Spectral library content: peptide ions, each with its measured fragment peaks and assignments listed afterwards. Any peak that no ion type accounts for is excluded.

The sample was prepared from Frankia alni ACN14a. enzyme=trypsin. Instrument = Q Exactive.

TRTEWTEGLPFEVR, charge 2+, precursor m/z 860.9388
158.092;9 "y1-NH3"
175.119;66 "y1"
241.130;21 "b2-NH3"
258.156;9 "b2"
274.187;100 "y2"
374.172;14 "int PFE"
471.223;10 "b4-NH3"
488.246;23 "b4"
630.326;16 "y5-NH3"
647.351;24 "y5"
817.458;44 "y7"
851.932;33 "parent-H2O²⁺"
904.415;22 "b7"
946.502;15 "y8"
961.442;10 "b8"
1047.543;24 "y9"
1074.524;40 "b9"
1233.626;32 "y10"
1318.646;10 "b11"
1419.688;12 "a12"
1447.685;61 "b12"
1463.714;21 "y12"
1546.763;12 "b13"
Confidence in the match: secure, 99%

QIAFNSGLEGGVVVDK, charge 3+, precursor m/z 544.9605
120.081;55 "imm F"
129.103;43 "y1-H2O"
147.113;38 "y1"
214.119;21 "int GGV"
214.155;22 "a2"
262.142;43 "y2"
313.191;40 "b3"
361.209;55 "y3"
460.277;54 "y4"
673.390;100 "y7"
700.343;26 "b7-H2O"
718.353;25 "b7"
784.421;22 "y8-H2O"
802.431;55 "y8"
Confidence in the match: secure, 99%

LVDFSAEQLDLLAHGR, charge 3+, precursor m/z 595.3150
159.076;8 "int SA"
175.119;21 "y1"
185.165;100 "a2"
213.160;26 "b2"
232.140;22 "y2"
235.108;28 "int FS"
258.108;7 "int EQ"
263.103;15 "int DF"
328.187;13 "b3"
332.124;15 "int DFS-H2O"
350.134;8 "int DFS"
369.200;23 "y3"
440.236;33 "y4"
553.321;23 "y5"
655.346;10 "y12²⁺"
666.406;25 "y6"
781.433;43 "y7"
786.396;7 "y14²⁺"
894.517;32 "y8"
1005.558;7 "y9-NH3"
1022.576;22 "y9"
1151.619;16 "y10"
1222.644;9 "y11"
Confidence in the match: secure, 99%

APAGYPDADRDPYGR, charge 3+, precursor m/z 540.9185
136.076;16 "imm Y"
141.102;56 "a2"
169.097;43 "b2"
175.119;9 "y1"
226.119;12 "int PAG"
240.134;6 "b3"
297.156;5 "b4"
382.195;16 "y6²⁺"
389.181;6 "int PAGY"
458.199;6 "int DADR"
475.228;38 "y8²⁺"
492.257;90 "y4"
517.239;26 "y14³⁺"
572.757;8 "y10-NH3²⁺"
581.268;49 "y10²⁺"
662.802;11 "y11²⁺"
670.277;12 "int PDADRD"
691.310;73 "y12²⁺"
726.829;100 "y13²⁺"
775.354;13 "y14²⁺"
1144.501;3 "y10-NH3"
Confidence in the match: secure, 99%

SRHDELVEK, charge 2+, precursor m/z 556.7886
84.082;30 "imm K-NH3"
86.097;14 "imm L/I"
110.072;14 "imm H"
129.102;67 "y1-H2O"
130.087;42 "y1-NH3"
147.113;100 "y1"
258.146;82 "y2-H2O"
276.156;63 "y2"
313.139;17 "b5²⁺"
369.682;67 "b6²⁺"
419.213;11 "b7²⁺"
483.735;10 "b8²⁺"
496.223;37 "b4"
547.783;11 "parent-H2O²⁺"
617.353;12 "y5"
625.266;41 "b5"
738.352;98 "b6"
809.420;43 "a7"
837.419;82 "b7"
966.473;57 "b8"
Confidence in the match: secure, 99%

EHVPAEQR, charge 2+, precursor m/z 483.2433
102.055;4 "a1"
110.072;7 "imm H"
175.119;8 "y1"
209.139;3 "int HV-CO"
237.134;4 "int HV"
239.114;2 "a2"
249.098;54 "b2-H2O"
267.109;61 "b2"
300.657;3 "y5²⁺"
303.178;16 "y2"
338.183;1 "a3"
348.167;10 "b3-H2O"
366.177;32 "b3"
418.723;1 "y7²⁺"
432.218;1 "y3"
474.240;3 "parent-H2O²⁺"
503.256;2 "y4"
583.279;4 "y5-NH3"
600.310;100 "y5"
699.379;21 "y6"
Confidence in the match: secure, 99%